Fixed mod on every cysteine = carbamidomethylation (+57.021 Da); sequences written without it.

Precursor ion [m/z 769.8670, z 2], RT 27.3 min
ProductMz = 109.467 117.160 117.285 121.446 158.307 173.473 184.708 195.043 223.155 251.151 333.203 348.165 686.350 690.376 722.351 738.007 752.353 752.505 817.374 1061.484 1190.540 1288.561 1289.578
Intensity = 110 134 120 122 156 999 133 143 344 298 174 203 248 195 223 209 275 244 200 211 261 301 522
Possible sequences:
#1 HIVEGADMPGVEER - 60%
Observed mass: 1537.719 Da
Fragment ions: 686.350 y6, 251.151 b2, 722.351 b7, 223.155 a2

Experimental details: The sample derives from Schizosaccharomyces japonicus. Experimental condition: material: vegetative cells; genotype: Pab2-TurboID fusion; treatment: bait: Pab2-TurboID proximity labeling; extract: streptavidin enrichment of biotinylated proteins. The proteins were cleaved with trypsin. The measurements used Orbitrap Fusion as the mass spectrometer and HCD for fragmentation.